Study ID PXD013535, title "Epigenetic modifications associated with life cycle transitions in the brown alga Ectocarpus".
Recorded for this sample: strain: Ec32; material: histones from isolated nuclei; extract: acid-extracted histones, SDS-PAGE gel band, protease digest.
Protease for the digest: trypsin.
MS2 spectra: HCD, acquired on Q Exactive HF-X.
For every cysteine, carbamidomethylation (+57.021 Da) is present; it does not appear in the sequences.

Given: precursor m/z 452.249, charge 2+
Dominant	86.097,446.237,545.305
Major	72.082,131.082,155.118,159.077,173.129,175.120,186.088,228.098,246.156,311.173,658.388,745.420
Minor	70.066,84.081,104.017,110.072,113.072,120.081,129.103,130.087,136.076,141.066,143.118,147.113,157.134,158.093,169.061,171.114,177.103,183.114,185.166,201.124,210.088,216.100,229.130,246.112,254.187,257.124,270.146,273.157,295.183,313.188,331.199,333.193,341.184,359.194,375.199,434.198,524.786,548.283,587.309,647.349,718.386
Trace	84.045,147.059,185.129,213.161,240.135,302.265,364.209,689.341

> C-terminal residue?
R, that is, arginine.

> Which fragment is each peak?
y1 +R = 175.120 | y2 +A = 246.156 | y3 +E = 375.199 | y4 +A = 446.237 | y5 +V = 545.305 | y5++ = 273.157 | y6 +I = 658.388 | y7 +S = 745.420 | b2 +AS = 159.077 | b3 +S = 246.112 | b4 +I = 359.194 | y1-NH3 = 158.093 | y2-NH3 = 229.130 | y7-H2O++ = 364.209 | b2-H2O = 141.066 | b3-H2O = 228.098 | b4-H2O = 341.184 | a2 = 131.082 | a4 = 331.199 | int(VA-CO) = 143.118 | int(VA) = 171.114 | int(SI-CO) = 173.129 | int(SI-H2O) = 183.114 | int(IV-CO) = 185.166 | int(SI) = 201.124 | int(IV) = 213.161 | immonium V = 72.082 | immonium E-H2O = 84.045 | immonium L/I = 86.097

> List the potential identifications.
- ASSIVAEAR: 99%

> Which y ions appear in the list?
y1, y2, y3, y4, y5, y6 and y7.

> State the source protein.
V-type proton ATPase subunit G (Esi_0136_0046, D7FJS2), residues 51 to 59.

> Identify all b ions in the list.
b2, b3 and b4.

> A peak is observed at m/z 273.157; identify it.
Assignment for m/z 273.157: y5++, i.e. the last 5 residues (VAEAR), charge 2+.